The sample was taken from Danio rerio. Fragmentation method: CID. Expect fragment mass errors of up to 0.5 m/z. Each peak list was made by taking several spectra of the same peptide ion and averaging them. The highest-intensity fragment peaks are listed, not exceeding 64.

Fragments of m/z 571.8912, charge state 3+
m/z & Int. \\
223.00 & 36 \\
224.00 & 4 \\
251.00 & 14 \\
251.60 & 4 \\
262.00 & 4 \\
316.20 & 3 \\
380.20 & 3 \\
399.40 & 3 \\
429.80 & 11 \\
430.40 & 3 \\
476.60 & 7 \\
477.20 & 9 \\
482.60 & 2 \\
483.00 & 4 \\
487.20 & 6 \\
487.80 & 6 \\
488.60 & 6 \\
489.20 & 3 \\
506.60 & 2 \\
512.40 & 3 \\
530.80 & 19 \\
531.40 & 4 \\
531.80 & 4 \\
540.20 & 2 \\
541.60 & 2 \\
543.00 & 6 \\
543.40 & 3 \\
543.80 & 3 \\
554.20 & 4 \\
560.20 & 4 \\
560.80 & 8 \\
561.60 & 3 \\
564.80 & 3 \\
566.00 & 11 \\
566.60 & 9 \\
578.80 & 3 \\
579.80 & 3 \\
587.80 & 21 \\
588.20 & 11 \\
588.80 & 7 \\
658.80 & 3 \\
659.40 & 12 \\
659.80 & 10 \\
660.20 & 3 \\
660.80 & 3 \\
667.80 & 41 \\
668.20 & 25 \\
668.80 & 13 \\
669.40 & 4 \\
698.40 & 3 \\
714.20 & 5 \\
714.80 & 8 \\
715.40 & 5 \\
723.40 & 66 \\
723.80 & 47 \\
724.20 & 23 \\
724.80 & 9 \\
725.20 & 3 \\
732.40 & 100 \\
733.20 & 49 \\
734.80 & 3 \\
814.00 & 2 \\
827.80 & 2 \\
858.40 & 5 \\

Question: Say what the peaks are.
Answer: 223.00 is a(2)+ | 251.00 is b(2)+ | 380.20 is b(3)+ | 429.80 is y(7)++ | 487.20 is y(8)++ | 512.40 is y(4)+ | 530.80 is y(9)++ | 540.20 is b(4)+ | 566.00 is p-H2O+++ | 587.80 is y(10)++ | 667.80 is y(11)++ | 698.40 is y(6)+ | 723.40 is y(12)-H2O++ or b(6)-H2O+ | 732.40 is y(12)++ | 814.00 is y(13)++ | 858.40 is y(7)+

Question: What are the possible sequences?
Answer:
1. SYEC(+57.02)NSDC(+57.02)ADLHSR (confidence 0.99)

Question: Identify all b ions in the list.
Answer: b2, b3 and b4.

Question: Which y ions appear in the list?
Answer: y4, y6, y7, y8, y9, y10, y11, y12 and y13.